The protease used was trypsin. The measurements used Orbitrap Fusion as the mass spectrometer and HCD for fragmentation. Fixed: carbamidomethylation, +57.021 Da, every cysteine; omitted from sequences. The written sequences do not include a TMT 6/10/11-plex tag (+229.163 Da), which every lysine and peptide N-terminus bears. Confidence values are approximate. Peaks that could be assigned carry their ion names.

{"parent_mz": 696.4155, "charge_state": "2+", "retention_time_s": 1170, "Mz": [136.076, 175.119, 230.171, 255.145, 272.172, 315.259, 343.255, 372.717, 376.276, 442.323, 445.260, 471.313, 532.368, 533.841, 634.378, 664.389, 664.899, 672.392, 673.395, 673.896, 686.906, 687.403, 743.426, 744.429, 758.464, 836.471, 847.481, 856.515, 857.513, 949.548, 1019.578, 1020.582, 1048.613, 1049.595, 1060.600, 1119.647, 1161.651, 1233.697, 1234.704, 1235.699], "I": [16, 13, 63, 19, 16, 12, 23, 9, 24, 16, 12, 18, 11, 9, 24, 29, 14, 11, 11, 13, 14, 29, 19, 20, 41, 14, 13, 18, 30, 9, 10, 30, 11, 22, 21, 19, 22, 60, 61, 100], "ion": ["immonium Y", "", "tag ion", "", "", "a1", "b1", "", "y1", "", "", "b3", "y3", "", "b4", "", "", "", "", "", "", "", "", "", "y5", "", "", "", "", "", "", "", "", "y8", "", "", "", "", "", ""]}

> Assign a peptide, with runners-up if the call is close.
LGAYPEGVK
Confidence: 90%

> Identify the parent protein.
STI1 domain-containing protein (CHLRE_03g189950v5, A0A2K3DY96), residues 435 to 443.

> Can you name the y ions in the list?
y1, y3, y5 and y8.

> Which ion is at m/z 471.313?
m/z 471.313 is assigned as b3, that is, the first 3 residues (LGA), charge 1+.